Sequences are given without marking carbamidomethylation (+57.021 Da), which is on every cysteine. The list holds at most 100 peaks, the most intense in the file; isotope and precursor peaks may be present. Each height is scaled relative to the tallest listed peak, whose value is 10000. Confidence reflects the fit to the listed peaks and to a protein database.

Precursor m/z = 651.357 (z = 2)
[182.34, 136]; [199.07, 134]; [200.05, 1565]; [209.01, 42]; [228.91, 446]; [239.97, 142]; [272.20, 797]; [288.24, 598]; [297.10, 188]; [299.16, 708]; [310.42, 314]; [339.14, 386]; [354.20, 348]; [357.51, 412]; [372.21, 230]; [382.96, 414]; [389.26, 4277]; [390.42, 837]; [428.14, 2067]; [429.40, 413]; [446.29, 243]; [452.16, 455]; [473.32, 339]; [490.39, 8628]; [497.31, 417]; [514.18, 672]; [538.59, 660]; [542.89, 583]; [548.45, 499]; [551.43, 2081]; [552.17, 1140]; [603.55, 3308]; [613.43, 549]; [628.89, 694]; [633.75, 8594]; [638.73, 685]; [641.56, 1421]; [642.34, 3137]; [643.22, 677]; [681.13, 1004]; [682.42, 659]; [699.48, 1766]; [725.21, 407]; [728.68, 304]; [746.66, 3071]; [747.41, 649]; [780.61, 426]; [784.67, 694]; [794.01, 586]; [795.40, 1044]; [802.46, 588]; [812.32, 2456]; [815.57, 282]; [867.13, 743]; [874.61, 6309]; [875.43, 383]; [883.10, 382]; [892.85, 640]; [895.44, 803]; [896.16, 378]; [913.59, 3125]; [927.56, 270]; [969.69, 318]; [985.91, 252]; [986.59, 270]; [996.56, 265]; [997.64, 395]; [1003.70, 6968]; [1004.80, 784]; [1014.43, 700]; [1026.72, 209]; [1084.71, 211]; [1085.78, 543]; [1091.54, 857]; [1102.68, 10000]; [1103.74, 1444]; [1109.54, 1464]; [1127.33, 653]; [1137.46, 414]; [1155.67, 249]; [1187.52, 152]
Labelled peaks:
m/z 288.24: y2 +LR
m/z 389.26: y3 +T
m/z 490.39: y4 +T
m/z 603.55: y5 +L
m/z 746.66: y6 +E(+14.02)
m/z 874.61: y7 +Q
m/z 1003.70: y8 +E
m/z 1102.68: y9 +V
m/z 552.17: y9(2+)
m/z 200.05: b2 +AQ
m/z 299.16: b3 +V
m/z 428.14: b4 +E
m/z 699.48: b6 +QE(+14.02)
m/z 812.32: b7 +L
m/z 913.59: b8 +T
m/z 473.32: y4-17
m/z 1084.71: y9-18
m/z 682.42: b6-17
m/z 795.40: b7-17
m/z 895.44: b8-18
m/z 996.56: b9-18
m/z 997.64: b9-17
m/z 1109.54: b10-18
m/z 642.34: precursor-18(2+)
m/z 390.42: y3 M+1
m/z 875.43: y7 M+1
m/z 1004.80: y8 M+1
m/z 1103.74: y9 M+1
Plausible peptides: {"AQVEQE(+14.02)LTTLR": "probable"}
Modifications: methylation on E6; Chemical formula: C55H96N16O20; Explained intensity: 66%; Cleavages seen: 8 of 10; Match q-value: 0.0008; Protein: Plectin (PLEC, Q15149); Protein positions: 2319-2329; Taxon: Homo sapiens; Stretches of unproven order: A1-Q2, L10-R11

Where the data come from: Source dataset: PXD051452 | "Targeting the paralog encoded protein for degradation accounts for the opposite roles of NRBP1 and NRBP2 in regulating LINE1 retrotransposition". Source species: Homo sapiens. Experimental condition: strain: MCF-7; material: cells; extract: immunoprecipitate, in-gel trypsin digest. Protease: trypsin. Fragment masses are of low resolution, good to about 0.5 m/z.